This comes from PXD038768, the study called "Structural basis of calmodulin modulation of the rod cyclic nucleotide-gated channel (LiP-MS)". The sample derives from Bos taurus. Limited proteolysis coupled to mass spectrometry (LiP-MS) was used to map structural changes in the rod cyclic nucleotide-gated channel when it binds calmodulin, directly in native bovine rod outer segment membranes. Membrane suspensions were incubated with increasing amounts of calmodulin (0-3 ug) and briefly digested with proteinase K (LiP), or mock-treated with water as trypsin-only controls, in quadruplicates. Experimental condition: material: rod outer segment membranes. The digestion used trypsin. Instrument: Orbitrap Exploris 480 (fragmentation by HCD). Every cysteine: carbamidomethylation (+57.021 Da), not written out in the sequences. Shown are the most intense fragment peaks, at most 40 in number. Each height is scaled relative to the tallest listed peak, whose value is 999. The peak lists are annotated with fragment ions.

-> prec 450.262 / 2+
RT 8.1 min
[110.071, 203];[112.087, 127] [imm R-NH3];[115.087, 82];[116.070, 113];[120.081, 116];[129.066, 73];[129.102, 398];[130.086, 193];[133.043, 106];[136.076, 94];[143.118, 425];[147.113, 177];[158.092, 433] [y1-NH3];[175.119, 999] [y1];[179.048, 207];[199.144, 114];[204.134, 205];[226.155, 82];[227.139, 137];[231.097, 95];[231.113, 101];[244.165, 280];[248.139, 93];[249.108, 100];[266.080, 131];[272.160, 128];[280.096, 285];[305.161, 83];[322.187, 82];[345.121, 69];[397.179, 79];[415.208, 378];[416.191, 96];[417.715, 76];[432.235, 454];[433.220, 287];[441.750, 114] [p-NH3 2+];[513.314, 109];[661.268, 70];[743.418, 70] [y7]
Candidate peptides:
- RVVGQQGR (possible)
- GARSVSPPK via the M+1 peak (unlikely)
The fragments do not clearly separate these candidates.
Precursor neutral mass: 898.509 Da